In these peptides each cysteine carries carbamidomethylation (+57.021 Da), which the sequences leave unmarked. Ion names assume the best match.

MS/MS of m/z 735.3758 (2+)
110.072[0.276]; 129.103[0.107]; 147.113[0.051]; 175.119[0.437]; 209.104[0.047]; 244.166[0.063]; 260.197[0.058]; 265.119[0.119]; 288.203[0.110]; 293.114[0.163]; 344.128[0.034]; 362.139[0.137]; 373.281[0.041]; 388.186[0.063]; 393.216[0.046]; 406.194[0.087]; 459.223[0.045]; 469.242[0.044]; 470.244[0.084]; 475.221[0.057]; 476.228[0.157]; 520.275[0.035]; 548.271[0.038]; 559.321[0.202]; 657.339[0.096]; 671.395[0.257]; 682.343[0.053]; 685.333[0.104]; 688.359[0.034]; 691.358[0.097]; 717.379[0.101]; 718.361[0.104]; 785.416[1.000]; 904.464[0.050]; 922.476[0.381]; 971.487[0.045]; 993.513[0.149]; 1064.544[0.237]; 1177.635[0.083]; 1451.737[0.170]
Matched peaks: 175.119 [y1 +R]; 559.321 [y5]; 688.359 [y6 +E]; 785.416 [y7 +P]; 393.216 [y7++]; 922.476 [y8 +H]; 993.513 [y9 +A]; 1064.544 [y10 +A]; 1177.635 [y11 +L]; 293.114 [b2 +EY]; 406.194 [b3 +L]; 548.271 [b5 +AA]; 685.333 [b6 +H]; 904.464 [y8-H2O]; 388.186 [b3-H2O]; 459.223 [b4-H2O]; 265.119 [a2]; 520.275 [a5]; 657.339 [a6]; 209.104 [internal AH]; 110.072 [imm. H]
Peptide candidates:
  EYLAAHPEPTSVR	almost certain
Elemental formula: C65H100N18O21
Share of listed intensity explained: 68%
From protein: Arginine deiminase (arcA, A0ABY3YXT0)
Location: 126-138
Order taken from the database: E1-Y2, P9-V12

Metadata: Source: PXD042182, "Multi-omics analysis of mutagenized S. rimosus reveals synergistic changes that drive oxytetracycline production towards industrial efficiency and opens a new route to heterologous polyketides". Taxon: Streptomyces rimosus subsp. rimosus. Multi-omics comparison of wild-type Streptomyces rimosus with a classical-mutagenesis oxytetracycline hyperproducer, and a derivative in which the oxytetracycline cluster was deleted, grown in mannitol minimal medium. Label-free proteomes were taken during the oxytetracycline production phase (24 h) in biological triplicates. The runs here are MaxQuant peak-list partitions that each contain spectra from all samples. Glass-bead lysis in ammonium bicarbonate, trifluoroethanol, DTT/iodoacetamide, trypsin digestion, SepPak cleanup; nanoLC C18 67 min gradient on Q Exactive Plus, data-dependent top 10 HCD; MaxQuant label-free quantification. Recorded for this sample: material: cells. The digestion used trypsin. The software merged each recognised isotope cluster into one peak at charge 1.